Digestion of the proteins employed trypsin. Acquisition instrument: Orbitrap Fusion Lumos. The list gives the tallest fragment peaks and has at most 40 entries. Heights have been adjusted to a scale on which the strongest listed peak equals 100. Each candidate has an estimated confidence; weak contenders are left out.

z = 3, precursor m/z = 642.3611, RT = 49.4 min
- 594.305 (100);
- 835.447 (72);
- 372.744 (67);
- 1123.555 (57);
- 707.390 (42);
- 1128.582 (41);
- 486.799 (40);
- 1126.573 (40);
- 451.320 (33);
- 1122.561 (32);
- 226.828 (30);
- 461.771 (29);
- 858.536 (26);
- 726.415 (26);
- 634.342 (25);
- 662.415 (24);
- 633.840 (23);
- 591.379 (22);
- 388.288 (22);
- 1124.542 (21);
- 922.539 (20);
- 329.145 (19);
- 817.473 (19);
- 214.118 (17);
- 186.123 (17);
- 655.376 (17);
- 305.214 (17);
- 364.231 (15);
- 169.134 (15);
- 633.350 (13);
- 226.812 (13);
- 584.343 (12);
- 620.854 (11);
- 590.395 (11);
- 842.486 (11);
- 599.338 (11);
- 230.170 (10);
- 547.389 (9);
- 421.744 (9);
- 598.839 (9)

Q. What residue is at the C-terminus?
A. K, that is, lysine.

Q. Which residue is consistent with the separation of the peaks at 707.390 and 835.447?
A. A gap of 128.057 fits glutamine (Q), residue mass 128.059.

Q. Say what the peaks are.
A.
ion	m/z
cleaved tag	305.21
y1	451.32
y6++	461.77
y3-CH4SO	591.38
b3	594.31
y3	655.38
y4-CH4SO	662.42
b4	707.39
y4	726.42
b5	835.45
y6-CH4SO	858.54
y6	922.54

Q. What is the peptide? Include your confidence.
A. [+304.2071]-SSDIQPAPVAGM[+15.9949]K[+304.2071] (0.99)